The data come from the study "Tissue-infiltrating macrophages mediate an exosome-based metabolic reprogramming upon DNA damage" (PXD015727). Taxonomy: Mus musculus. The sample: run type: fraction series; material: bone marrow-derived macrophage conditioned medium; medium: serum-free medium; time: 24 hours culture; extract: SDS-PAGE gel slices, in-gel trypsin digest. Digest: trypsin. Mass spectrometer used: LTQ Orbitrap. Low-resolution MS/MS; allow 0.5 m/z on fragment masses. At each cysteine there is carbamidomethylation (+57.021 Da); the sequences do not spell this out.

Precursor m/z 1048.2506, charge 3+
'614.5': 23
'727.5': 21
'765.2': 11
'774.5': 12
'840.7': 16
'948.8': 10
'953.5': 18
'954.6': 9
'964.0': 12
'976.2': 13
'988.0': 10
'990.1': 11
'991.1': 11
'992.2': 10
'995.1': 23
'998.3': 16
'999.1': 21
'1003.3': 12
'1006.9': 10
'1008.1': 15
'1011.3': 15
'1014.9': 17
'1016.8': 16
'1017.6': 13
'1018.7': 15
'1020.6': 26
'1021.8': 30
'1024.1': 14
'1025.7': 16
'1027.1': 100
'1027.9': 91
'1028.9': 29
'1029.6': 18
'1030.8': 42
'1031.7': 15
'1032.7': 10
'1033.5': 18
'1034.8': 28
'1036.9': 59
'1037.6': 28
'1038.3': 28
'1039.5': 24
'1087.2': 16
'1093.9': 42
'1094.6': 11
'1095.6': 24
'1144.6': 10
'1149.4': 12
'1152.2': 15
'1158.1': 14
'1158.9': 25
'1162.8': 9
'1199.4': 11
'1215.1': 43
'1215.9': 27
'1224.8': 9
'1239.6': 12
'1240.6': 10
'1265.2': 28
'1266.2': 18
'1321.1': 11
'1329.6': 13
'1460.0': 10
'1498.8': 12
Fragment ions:
614.5	y5
727.5	y6
765.2	y13++
840.7	y7
953.5	y8
954.6	y8 M+1
1036.9	y18++
1093.9	y19++
1095.6	b20++
1152.2	b21++
1158.1	y20++
1215.1	y21++
1265.2	b23++
1498.8	b27++
Sequences that fit:
* VAESTQVLELPFKGDDITM(+15.99)VLILPKLEK | 0.90
Formula: C143H240N32O44S
Theoretical neutral mass: 3141.7247 Da
Explained intensity: 25%
Bonds covered: 10 of 27
Measured neutral mass: 3141.730 Da
Order not fixed by the main ion series: V1-V7, P11-D15, D16-V20, P24-E27